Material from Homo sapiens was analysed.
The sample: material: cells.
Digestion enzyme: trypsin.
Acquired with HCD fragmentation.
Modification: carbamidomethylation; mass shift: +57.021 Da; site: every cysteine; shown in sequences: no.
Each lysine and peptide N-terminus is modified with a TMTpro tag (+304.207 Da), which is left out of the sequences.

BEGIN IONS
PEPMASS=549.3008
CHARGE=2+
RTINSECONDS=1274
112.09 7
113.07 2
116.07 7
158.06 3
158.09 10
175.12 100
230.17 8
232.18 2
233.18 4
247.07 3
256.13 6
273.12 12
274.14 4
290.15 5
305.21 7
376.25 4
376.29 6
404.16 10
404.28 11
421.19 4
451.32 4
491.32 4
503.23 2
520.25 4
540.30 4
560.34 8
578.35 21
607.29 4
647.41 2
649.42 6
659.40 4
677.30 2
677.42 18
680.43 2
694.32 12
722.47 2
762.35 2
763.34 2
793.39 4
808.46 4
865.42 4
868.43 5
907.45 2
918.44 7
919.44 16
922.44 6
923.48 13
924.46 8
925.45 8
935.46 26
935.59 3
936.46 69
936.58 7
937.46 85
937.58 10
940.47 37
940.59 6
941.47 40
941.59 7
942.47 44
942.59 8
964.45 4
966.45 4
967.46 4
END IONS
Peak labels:
y1	175.12
y2	290.15
y3	421.19
y4	520.25
y5	607.29
y6	694.32
b1	404.28
b2	491.32
b3	578.35
b4	677.42
b5	808.46
b6	923.48
y1-NH3	158.09
y2-NH3	273.12
y3-NH3	404.16
y4-NH3	503.23
b3-H2O	560.34
b4-H2O	659.40
a1	376.29
a4	649.42
precursor-H2O(2+)	540.30
SSV-H2O internal	256.13
SSV internal	274.14
imm(R-NH3)	112.09
cleaved tag	305.21
First choice: VSSVMDR (very high, 99%)
PTMs: only the fixed ones
Calculated monoisotopic mass: 1096.5871 Da
Error: -0.1 ppm
Matched intensity: 38%
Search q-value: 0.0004
Protein match: Charged multivesicular body protein 1a (CHMP1A, Q9HD42)
Protein positions: 108-114
Taxon: Homo sapiens